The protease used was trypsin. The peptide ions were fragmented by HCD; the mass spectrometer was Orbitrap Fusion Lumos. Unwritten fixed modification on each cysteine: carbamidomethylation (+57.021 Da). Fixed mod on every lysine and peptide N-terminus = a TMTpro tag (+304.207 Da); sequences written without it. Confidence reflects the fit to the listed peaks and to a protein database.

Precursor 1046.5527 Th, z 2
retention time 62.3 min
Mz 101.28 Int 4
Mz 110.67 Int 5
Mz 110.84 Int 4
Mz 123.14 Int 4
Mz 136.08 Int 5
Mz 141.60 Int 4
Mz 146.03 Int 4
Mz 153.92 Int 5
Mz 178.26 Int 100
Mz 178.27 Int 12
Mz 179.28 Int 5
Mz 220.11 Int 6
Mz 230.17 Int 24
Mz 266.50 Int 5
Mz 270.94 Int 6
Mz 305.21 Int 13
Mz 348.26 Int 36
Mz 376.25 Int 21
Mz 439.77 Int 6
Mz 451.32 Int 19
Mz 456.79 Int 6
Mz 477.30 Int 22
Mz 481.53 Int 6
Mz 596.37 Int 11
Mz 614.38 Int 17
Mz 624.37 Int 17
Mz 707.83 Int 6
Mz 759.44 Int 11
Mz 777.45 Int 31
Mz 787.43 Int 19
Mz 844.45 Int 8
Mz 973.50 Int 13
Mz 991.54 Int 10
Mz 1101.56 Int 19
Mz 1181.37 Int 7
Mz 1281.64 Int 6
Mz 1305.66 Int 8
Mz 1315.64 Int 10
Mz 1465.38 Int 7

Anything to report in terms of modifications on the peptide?
Negative.

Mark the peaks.
451.32: y1 +K | 614.38: y2 +Y | 777.45: y3 +Y | 991.54: y5 +VD | 1305.66: y8 +GEQ | 376.25: b1 +A | 477.30: b2 +T | 624.37: b3 +F | 787.43: b4 +Y | 844.45: b5 +G | 973.50: b6 +E | 1101.56: b7 +Q | 1315.64: b9 +VD | 759.44: y3-H2O | 348.26: a1 | 596.37: a3 | 136.08: Y immonium | 305.21: cleaved tag

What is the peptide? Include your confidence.
ATFYGEQVDYYK
Confidence: confident, 99%

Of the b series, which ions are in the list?
b1, b2, b3, b4, b5, b6, b7 and b9.

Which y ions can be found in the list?
y1, y2, y3, y5 and y8.